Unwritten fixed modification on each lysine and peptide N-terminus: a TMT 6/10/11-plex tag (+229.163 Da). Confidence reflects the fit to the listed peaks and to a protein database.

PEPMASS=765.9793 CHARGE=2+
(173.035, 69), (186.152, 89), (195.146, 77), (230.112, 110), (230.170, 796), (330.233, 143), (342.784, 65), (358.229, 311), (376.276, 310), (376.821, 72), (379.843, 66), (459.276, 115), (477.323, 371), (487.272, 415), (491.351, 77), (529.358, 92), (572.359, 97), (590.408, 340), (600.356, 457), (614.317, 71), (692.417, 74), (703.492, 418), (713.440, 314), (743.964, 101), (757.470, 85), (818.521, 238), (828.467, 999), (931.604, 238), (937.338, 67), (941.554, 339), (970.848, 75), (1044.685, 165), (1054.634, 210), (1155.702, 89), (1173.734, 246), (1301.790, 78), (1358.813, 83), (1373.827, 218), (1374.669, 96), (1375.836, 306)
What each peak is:
376.28 y1 +K
477.32 y2 +T
590.41 y3 +L
703.49 y4 +I
818.52 y5 +D
931.60 y6 +L
1044.69 y7 +L
1173.73 y8 +E
358.23 b1 +Q
487.27 b2 +E
600.36 b3 +L
713.44 b4 +L
828.47 b5 +D
941.55 b6 +I
1054.63 b7 +L
330.23 a1
459.28 a2
572.36 a3
757.47 parent-NH3^2
230.17 intact tag
Peptide: QELLDILTK
Confidence: 99%
Modified residues: only the fixed ones; Molecular formula: C64[13C]8H125N13[15N]2O20; Calculated mass: 1529.9434 Da; Error: +0.4 ppm; Intensity explained: 77%; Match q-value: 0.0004; Species: Canis lupus; Order taken from the database: none

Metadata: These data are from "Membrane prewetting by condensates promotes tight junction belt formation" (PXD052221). Species: Canis lupus familiaris. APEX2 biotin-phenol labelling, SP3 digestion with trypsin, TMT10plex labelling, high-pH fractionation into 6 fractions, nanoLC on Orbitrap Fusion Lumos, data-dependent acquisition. Sample details: strain: MDCK-II. Digestion was done with trypsin. The experiment used Orbitrap Fusion Lumos as its mass spectrometer.